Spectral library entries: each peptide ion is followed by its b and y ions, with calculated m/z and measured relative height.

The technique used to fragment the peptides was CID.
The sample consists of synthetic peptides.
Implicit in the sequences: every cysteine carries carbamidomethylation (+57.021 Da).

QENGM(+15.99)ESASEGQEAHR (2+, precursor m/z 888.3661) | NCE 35
383.215|38 = y3, 512.258|25 = y4, 697.338|88 = y6, 702.794|12 = y13^2, 759.815|62 = y14^2, 826.380|25 = y7
863.320|12 = b8, 913.412|100 = y8, 984.449|38 = y9, 1071.481|50 = y10, 1200.524|38 = y11

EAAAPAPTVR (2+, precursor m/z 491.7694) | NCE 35
201.087|2 = b2, 272.124|7 = b3, 320.692|29 = y6^2, 343.161|18 = b4, 356.211|5 = y7^2, 391.730|1 = y8^2
472.288|12 = y4, 543.325|2 = y5, 640.378|100 = y6, 711.415|7 = y7, 782.452|4 = y8

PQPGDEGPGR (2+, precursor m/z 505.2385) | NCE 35
226.119|31 = b2, 386.215|3 = y4, 392.683|6 = y8^2, 495.220|9 = b5, 515.257|10 = y5, 624.262|1 = b6
784.358|100 = y8

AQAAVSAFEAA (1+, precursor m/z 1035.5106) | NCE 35
441.246|2 = b5, 595.272|4 = y6, 599.315|6 = b7, 694.341|8 = y7, 746.383|27 = b8, 765.378|7 = y8
836.415|3 = y9, 875.426|56 = b9, 946.463|100 = b10, 964.473|7 = y10

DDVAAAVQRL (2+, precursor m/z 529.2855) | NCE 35
231.061|2 = b2, 288.203|11 = y2, 329.206|1 = y6^2, 330.130|10 = b3, 401.167|12 = b4, 414.259|14 = y8^2
416.262|28 = y3, 463.738|100 = b9^2, 472.204|30 = b5, 515.330|28 = y4, 543.241|14 = b6, 586.367|28 = y5
642.309|20 = b7, 657.404|21 = y6, 728.441|20 = y7, 770.368|6 = b8, 827.510|4 = y8, 926.469|12 = b9

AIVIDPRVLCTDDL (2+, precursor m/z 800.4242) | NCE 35
362.156|1 = y3, 463.203|5 = y4, 512.308|26 = b5, 544.774|2 = y9^2, 569.326|2 = b10^2, 602.287|1 = y10^2
609.361|1 = b6, 619.850|2 = b11^2, 623.234|30 = y5, 658.829|2 = y11^2, 677.363|5 = b12^2, 734.877|23 = b13^2
736.318|9 = y6, 764.906|7 = y13^2, 765.462|3 = b7, 835.387|1 = y7, 864.530|8 = b8, 977.614|52 = b9
991.488|2 = y8, 1088.541|100 = y9, 1137.645|14 = b10, 1238.693|6 = b11, 1353.719|2 = b12

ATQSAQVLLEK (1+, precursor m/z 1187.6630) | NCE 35
388.183|5 = b4, 389.239|12 = y3, 459.220|13 = b5, 502.324|100 = y4, 587.278|26 = b6, 601.392|61 = y5
686.347|62 = b7, 729.451|42 = y6, 799.431|95 = b8, 800.488|32 = y7, 887.520|45 = y8, 912.515|70 = b9
1015.578|13 = y9, 1041.557|63 = b10, 1116.626|7 = y10

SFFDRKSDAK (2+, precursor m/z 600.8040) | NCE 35
218.150|33 = y2, 235.108|8 = b2, 352.706|5 = y6^2, 382.176|3 = b3, 410.220|5 = y7^2, 420.209|5 = y4
483.754|15 = y8^2, 492.233|13 = b8^2, 497.203|13 = b4, 527.751|21 = b9^2, 548.304|8 = y5, 557.288|8 = y9^2
653.304|5 = b5, 704.405|21 = y6, 781.399|10 = b6, 819.432|5 = y7, 868.431|5 = b7, 966.500|10 = y8
983.458|100 = b8, 1054.495|21 = b9